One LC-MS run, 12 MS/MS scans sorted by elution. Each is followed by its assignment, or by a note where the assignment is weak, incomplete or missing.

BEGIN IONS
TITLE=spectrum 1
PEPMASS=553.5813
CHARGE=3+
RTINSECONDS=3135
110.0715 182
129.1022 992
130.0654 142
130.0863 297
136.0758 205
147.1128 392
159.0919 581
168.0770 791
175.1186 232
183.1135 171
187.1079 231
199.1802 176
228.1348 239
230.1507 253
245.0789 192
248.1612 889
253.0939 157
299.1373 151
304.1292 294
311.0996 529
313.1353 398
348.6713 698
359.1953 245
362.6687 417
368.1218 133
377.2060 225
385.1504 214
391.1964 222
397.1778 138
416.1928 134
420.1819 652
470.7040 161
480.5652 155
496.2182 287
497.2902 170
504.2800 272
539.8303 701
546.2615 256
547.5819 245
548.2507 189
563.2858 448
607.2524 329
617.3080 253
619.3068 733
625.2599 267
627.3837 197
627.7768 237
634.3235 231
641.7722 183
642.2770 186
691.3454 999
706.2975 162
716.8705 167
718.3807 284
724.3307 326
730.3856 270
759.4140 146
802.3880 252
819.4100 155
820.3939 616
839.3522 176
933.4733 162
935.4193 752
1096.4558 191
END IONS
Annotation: {"147.11": "y1+ +K", "248.16": "y2+ +T", "377.21": "y3+ +E", "563.29": "y4+ +W", "634.32": "y5+ +A", "691.35": "y6+ +G", "820.39": "y7+ +E", "935.42": "y8+ +D", "253.09": "b2+ +HD", "496.22": "b4+ +GK[+58.0055]", "625.26": "b5+ +E", "313.14": "b5++", "724.33": "b6+ +V", "362.67": "b6++", "839.35": "b7+ +D", "420.18": "b7++", "1096.46": "b10+ +EGA", "641.77": "b11++ +W", "706.30": "b12++ +E", "129.10": "y1-H2O+", "130.09": "y1-NH3+", "230.15": "y2-H2O+", "359.20": "y3-H2O+", "546.26": "y4-NH3+", "802.39": "y7-H2O+", "607.25": "b5-H2O+", "304.13": "b5-H2O++", "547.58": "p-H2O+++", "245.08": "internal DE", "110.07": "immonium H", "159.09": "immonium W", "642.28": "b11++ iso1"}
Proposed sequence: HDGK[+58.0055]EVDEGAWETK
Certainty: weak

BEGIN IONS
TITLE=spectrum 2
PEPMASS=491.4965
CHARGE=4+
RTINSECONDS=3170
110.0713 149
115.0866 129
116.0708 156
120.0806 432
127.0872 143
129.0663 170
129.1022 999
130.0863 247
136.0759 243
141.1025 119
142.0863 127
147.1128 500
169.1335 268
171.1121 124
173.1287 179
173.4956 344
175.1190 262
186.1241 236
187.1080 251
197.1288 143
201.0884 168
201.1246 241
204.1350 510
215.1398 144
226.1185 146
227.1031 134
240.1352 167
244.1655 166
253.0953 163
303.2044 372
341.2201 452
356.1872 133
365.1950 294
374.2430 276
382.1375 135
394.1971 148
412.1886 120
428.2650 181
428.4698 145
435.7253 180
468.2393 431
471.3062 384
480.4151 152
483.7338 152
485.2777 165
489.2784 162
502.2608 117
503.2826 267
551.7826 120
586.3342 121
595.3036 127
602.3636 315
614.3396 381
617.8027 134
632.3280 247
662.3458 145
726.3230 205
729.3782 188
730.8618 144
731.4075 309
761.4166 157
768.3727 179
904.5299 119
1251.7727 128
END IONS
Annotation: {"147.11": "y1+ +K", "204.14": "y2+ +G", "303.20": "y3+ +V", "374.24": "y4+ +A", "503.28": "y5+ +E", "632.33": "y6+ +E", "729.38": "y7+ +P", "365.20": "y7++", "502.26": "b8++", "617.80": "b11++ +SSG", "730.86": "b13++ +PE", "129.10": "y1-H2O+", "130.09": "y1-NH3+", "186.12": "y2-H2O+", "187.11": "y2-NH3+", "485.28": "y5-H2O+", "356.19": "y7-H2O++", "120.08": "immonium F"}
Proposed sequence: K[+58.0055]FSKEEPVSSGPEEAVGK
Certainty: very weak
Also possible: KFSK[+58.0055]EEPVSSGPEEAVGK, very weak
The site of the modification is ambiguous.

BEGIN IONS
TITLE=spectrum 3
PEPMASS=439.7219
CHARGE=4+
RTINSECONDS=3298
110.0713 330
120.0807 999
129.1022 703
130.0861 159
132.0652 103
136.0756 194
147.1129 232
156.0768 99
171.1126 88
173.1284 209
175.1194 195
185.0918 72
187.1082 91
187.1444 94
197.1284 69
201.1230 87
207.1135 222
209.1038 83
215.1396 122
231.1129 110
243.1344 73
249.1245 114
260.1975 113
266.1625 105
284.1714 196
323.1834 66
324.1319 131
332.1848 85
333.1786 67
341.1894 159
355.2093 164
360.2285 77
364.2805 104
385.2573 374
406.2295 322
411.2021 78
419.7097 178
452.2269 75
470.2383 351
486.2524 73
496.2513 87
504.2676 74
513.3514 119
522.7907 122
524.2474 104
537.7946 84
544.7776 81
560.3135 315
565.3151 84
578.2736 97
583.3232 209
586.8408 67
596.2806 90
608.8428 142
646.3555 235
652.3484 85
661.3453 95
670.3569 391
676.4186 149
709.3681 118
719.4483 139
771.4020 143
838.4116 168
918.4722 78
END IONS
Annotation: {"147.11": "y1+ +K", "284.17": "y2+ +H", "355.21": "y3+ +A", "470.24": "y4+ +D", "583.32": "y5+ +L", "670.36": "y6+ +S", "771.40": "y7+ +T", "918.47": "y8+ +F", "524.25": "y14+++", "323.18": "b3+ +KGH", "596.28": "b6+ +N[+0.9840]GT", "709.37": "b7+ +I", "838.41": "b8+ +E", "419.71": "b8++", "129.10": "y1-H2O+", "130.09": "y1-NH3+", "266.16": "y2-H2O+", "452.23": "y4-H2O+", "565.32": "y5-H2O+", "652.35": "y6-H2O+", "578.27": "b6-H2O+", "173.13": "internal SL-CO", "187.14": "internal TI-CO", "197.13": "internal TI-H2O", "201.12": "internal SL", "209.10": "internal AH", "215.14": "internal TI", "231.11": "internal FT-H2O", "243.13": "internal IE", "249.12": "internal FT", "324.13": "internal DAH", "110.07": "immonium H", "120.08": "immonium F"}
Proposed sequence: KGHN[+0.9840]GTIEFTSLDAHK
Certainty: strong
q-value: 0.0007; Protein's organism: Homo sapiens

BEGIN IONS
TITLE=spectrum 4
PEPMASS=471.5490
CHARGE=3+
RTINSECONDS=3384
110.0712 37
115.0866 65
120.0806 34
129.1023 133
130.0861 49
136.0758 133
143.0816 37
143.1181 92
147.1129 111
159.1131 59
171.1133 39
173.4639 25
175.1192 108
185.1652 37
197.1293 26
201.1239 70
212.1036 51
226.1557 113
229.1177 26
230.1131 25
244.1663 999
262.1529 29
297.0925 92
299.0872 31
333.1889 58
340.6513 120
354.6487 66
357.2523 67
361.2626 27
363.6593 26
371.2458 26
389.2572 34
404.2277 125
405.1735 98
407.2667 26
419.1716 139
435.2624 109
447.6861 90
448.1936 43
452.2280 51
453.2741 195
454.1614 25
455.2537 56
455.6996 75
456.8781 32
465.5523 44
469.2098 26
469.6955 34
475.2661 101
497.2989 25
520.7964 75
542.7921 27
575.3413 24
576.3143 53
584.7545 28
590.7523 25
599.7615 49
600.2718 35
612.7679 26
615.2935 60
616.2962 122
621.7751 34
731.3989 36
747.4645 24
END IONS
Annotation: {"175.12": "y1+ +R", "262.15": "y2+ +S", "333.19": "y3+ +A", "404.23": "y4+ +A", "475.27": "y5+ +A", "576.31": "y6+ +T", "621.78": "y11++", "171.11": "b2+ +AV", "612.77": "y11-H2O++", "143.12": "a2+", "465.55": "p-H2O+++"}
Proposed sequence: AVLEQEETAAASR + a calcium ion in place of two protons (+37.947 Da) (site open)
Certainty: weak

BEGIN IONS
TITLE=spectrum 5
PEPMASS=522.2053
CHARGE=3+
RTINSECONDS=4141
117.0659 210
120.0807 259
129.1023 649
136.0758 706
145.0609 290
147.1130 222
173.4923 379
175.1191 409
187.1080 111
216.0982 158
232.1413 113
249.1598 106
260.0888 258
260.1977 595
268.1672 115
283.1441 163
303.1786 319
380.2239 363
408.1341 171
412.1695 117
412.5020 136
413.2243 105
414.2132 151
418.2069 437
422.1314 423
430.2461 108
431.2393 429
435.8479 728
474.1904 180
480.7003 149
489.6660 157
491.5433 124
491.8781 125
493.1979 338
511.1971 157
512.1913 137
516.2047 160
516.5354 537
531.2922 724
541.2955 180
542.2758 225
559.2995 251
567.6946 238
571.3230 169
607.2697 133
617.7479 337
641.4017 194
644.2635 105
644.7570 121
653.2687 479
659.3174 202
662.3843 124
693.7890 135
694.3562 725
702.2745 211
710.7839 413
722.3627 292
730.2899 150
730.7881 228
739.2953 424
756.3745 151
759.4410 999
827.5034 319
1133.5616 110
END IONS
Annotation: {"175.12": "y1+ +R", "232.14": "y2+ +G", "303.18": "y3+ +A", "431.24": "y4+ +Q", "559.30": "y5+ +Q", "722.36": "y6+ +Y", "480.70": "y8++ +AE[+37.9469]", "617.75": "y10++ +C[+58.0055]I", "653.27": "y11++ +A", "435.85": "y11+++", "710.78": "y12++ +D", "474.19": "y12+++", "739.30": "y13++ +G", "493.20": "y13+++", "145.06": "b2+ +SG", "260.09": "b3+ +D", "414.21": "y4-NH3+", "542.28": "y5-NH3+", "644.26": "y11-H2O++", "644.76": "y11-NH3++", "702.27": "y12-NH3++", "730.29": "y13-H2O++", "730.79": "y13-NH3++", "117.07": "a2+", "516.20": "p-H2O+++", "516.54": "p-NH3+++", "136.08": "immonium Y"}
Proposed sequence: SGDAC[+58.0055]IAEYQQAGR and a calcium ion in place of two protons (+37.947 Da), position not fixed by the fragments
Certainty: strong
Protein's organism: Escherichia coli

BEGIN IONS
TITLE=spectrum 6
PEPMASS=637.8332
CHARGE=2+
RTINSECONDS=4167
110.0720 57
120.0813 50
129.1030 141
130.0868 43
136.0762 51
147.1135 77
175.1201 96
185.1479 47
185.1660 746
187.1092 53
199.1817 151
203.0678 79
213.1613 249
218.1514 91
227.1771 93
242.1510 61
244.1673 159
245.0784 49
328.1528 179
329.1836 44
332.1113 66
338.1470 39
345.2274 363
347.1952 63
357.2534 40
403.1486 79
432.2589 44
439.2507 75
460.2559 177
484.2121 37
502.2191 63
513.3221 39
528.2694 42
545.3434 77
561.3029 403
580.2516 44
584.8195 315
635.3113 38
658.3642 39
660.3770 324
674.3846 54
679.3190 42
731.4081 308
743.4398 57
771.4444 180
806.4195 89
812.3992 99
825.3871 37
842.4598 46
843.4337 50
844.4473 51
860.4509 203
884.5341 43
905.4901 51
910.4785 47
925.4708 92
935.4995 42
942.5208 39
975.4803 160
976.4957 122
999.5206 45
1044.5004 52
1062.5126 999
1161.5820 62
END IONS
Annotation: {"175.12": "y1+ +R", "345.23": "y3+ +GL", "460.26": "y4+ +N[+0.9840]", "561.30": "y5+ +T", "660.38": "y6+ +V", "731.41": "y7+ +A", "860.45": "y8+ +E", "975.48": "y9+ +D", "1062.51": "y10+ +S", "1161.58": "y11+ +V", "213.16": "b2+ +LV", "843.43": "y8-NH3+", "1044.50": "y10-H2O+", "185.17": "a2+", "187.11": "internal VS", "203.07": "internal SD", "245.08": "internal DE", "332.11": "internal SDE", "403.15": "internal SDEA"}
Proposed sequence: LVSDEAVTN[+0.9840]GLR
Certainty: very strong
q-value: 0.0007; Protein's organism: Homo sapiens

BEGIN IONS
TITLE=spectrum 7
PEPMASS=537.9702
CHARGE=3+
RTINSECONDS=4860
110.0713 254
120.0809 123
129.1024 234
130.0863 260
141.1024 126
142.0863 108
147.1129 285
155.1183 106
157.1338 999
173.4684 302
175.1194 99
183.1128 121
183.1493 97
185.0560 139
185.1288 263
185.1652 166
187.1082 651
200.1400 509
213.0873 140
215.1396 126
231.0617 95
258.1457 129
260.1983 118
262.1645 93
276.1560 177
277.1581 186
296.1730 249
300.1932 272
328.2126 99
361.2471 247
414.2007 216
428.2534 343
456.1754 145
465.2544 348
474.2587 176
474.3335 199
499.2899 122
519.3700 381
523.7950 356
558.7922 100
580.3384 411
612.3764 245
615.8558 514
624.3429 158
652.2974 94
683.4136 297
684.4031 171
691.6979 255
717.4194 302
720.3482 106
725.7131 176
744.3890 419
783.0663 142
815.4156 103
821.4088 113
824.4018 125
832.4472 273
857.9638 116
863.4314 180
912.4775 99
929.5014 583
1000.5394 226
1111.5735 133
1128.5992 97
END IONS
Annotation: {"147.11": "y1+ +K", "260.20": "y2+ +I", "361.25": "y3+ +T", "474.33": "y4+ +I", "717.42": "y6+ +NE", "832.45": "y7+ +D", "929.50": "y8+ +P", "465.25": "y8++", "1000.54": "y9+ +A", "1128.60": "y10+ +Q", "185.13": "b2+ +AI", "612.38": "b5+ +LK[+58.0055]Q", "683.41": "b6+ +A", "129.10": "y1-H2O+", "130.09": "y1-NH3+", "815.42": "y7-NH3+", "912.48": "y8-NH3+", "1111.57": "y10-NH3+", "157.13": "a2+", "428.25": "internal LK[+58.0055]Q", "456.18": "internal PDNE", "499.29": "internal LK[+58.0055]QA"}
Proposed sequence: AILK[+58.0055]QAPDNEITIK
Certainty: moderate

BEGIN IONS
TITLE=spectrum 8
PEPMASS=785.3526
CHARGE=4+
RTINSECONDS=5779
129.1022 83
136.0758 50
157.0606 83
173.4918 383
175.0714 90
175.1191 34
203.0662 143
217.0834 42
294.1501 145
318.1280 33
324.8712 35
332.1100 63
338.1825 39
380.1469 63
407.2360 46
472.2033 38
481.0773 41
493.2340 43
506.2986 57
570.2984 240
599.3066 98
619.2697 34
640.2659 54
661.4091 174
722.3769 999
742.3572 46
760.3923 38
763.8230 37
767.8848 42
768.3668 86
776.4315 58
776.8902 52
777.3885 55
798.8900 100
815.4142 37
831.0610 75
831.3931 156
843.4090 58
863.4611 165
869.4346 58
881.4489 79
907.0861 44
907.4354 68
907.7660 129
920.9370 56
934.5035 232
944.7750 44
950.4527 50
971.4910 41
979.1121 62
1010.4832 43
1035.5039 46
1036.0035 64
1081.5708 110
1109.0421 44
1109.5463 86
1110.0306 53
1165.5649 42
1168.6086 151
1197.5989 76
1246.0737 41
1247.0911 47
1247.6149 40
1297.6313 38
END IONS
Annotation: {"175.12": "y1+ +R", "338.18": "y2+ +Y", "742.36": "y5+ +EQF", "843.41": "y6+ +T", "971.49": "y7+ +K", "1197.60": "y9+ +PE", "599.31": "y9++", "798.89": "y13++", "920.94": "y15++ +DE", "1035.50": "y17++ +TK", "1109.04": "y18++ +F", "1165.56": "y19++ +L", "777.39": "y19+++", "1246.07": "y20++ +C[+58.0055]", "831.06": "y20+++", "907.09": "y22+++ +DI", "979.11": "y24+++ +SE", "203.07": "b2+ +SD", "175.07": "a2+", "332.11": "internal DSE", "136.08": "immonium Y", "831.39": "y20+++ iso1", "1036.00": "y17++ iso1", "1109.55": "y18++ iso1"}
Proposed sequence: SDSEDIC[+58.0055]LFTKDEPNSTPEKTEQFYR isolated at M+1
Certainty: very strong
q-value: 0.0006; Protein's organism: Homo sapiens

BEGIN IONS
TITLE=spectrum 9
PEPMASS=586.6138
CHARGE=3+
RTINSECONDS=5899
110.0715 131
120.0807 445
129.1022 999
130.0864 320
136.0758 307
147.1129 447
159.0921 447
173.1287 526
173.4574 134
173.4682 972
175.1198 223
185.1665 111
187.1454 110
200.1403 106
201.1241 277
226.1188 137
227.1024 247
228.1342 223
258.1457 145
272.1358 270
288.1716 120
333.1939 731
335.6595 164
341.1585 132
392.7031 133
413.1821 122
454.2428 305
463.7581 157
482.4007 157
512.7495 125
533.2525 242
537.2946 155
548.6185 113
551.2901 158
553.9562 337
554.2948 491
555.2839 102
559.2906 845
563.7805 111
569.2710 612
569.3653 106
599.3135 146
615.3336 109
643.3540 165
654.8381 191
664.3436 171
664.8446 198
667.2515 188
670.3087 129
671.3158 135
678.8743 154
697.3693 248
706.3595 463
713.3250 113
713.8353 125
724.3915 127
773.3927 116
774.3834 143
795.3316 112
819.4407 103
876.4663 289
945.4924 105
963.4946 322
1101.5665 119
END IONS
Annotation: {"147.11": "y1+ +K", "333.19": "y2+ +W", "559.29": "y4+ +PE", "706.36": "y5+ +F", "819.44": "y6+ +L", "876.47": "y7+ +G", "963.49": "y8+ +S", "272.14": "b2+ +RD", "667.25": "b5+ +S[+79.9663]LD", "795.33": "b6+ +K", "713.33": "b12++", "129.10": "y1-H2O+", "130.09": "y1-NH3+", "945.49": "y8-H2O+", "537.29": "y9-H2O++", "341.16": "b3-H3PO4+", "454.24": "b4-H3PO4+", "569.27": "b5-H3PO4+", "697.37": "b6-H3PO4+", "392.70": "b7-H3PO4++", "1101.57": "b10-H3PO4+", "551.29": "b10-H3PO4++", "664.34": "b12-H3PO4++", "553.96": "p-H3PO4+++", "227.10": "internal PE", "258.15": "internal SGL", "413.18": "internal PEW", "120.08": "immonium F", "159.09": "immonium W", "554.29": "p-H3PO4+++ iso1", "664.84": "b12-H3PO4++ iso1"}
Proposed sequence: RDS[+79.9663]LDKSGLFPEWK
Certainty: very strong
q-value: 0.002; Protein's organism: Homo sapiens

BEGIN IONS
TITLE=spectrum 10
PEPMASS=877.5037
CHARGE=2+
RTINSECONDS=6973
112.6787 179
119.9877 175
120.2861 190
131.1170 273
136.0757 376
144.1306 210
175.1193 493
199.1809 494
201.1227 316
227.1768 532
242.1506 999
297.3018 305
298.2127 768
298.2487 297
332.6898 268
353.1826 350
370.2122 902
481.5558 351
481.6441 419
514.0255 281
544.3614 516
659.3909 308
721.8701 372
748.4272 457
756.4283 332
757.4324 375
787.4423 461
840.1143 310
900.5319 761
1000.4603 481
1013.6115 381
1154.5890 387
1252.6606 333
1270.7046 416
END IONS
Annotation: {"175.12": "y1+ +R", "544.36": "y4+ +LQK", "659.39": "y5+ +D", "787.44": "y6+ +Q", "900.53": "y7+ +L", "1013.61": "y8+ +I", "1270.70": "y10+ +QE", "756.43": "y12++ +QL", "242.15": "b2+ +IQ", "370.21": "b3+ +Q", "353.18": "b3-NH3+", "199.18": "internal IL-CO", "227.18": "internal IL"}
Proposed sequence: IQQLQEILQDLQKR isolated at M+1
Certainty: very strong
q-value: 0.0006; Protein's organism: Homo sapiens

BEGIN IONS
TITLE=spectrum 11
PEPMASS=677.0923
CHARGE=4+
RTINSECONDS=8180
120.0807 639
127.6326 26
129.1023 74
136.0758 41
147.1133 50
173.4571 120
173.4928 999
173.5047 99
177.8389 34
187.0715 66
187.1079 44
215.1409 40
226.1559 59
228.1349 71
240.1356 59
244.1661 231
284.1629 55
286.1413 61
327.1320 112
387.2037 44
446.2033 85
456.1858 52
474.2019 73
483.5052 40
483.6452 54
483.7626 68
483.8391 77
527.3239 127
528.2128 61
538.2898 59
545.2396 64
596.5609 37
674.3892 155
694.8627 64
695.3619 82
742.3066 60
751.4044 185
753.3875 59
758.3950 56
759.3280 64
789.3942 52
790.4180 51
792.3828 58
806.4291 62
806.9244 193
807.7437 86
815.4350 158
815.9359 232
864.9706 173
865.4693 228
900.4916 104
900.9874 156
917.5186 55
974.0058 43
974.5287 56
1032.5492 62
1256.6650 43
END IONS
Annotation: {"147.11": "y1+ +K", "244.17": "y2+ +P", "527.32": "y4+ +PK[+58.0055]", "674.39": "y5+ +F", "917.52": "y7+ +KD", "1032.55": "y8+ +D", "694.86": "y11++ +NEL", "751.40": "y12++ +I", "815.44": "y13++ +Q", "864.97": "y14++ +V", "900.49": "y15++ +A", "974.01": "y16++ +F", "758.40": "y19+++ +PDN", "187.07": "b2+ +EG", "286.14": "b3+ +V", "759.33": "b7+", "129.10": "y1-H2O+", "226.16": "y2-H2O+", "1256.67": "y10-H2O+", "806.43": "y13-H2O++", "806.92": "y13-NH3++", "742.31": "b7-NH3+", "228.13": "internal VQ", "284.16": "internal PK[+58.0055]", "327.13": "internal PDN", "474.20": "internal FPDN", "545.24": "internal PDNFA", "120.08": "immonium F", "695.36": "y11++ iso1", "815.94": "y13++ iso1", "865.47": "y14++ iso1", "900.99": "y15++ iso1"}
Proposed sequence: EGVFPDNFAVQINELDKDFPK[+58.0055]PK
Certainty: moderate

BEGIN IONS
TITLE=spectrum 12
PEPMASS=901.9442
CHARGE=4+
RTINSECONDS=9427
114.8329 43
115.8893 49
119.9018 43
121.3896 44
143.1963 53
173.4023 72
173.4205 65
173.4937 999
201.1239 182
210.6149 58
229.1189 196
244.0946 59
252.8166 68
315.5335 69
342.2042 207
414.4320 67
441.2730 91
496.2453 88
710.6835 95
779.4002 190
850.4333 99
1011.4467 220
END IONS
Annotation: {"496.25": "y4+", "779.40": "y7+ +PSV", "850.43": "y8+ +A", "1011.45": "y9+ +C[+58.0055]", "229.12": "b2+ +DL", "342.20": "b3+ +L", "441.27": "b4+ +V", "201.12": "a2+"}
Proposed sequence: DLLVAAEAFSELNHLSPVQGTEASLC[+58.0055]APSVYEGK isolated at M+1
Certainty: weak

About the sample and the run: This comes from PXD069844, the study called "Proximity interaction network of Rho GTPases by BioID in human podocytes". Material from Homo sapiens was analysed. BioID proximity labelling in immortalized human podocytes with BirA-tagged RhoA, Rac1 and Cdc42 baits. Baits cover wild-type, nucleotide-free and constitutively active forms to map interactors of each nucleotide state. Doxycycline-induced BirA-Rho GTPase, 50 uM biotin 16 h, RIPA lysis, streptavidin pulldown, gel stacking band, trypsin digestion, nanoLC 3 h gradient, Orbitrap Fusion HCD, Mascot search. The sample: material: immortalized podocytes, streptavidin pulldown; treatment: BioID bait Cdc42; genotype: wild type. Digestion of the proteins employed trypsin. The instrument used was Orbitrap Fusion.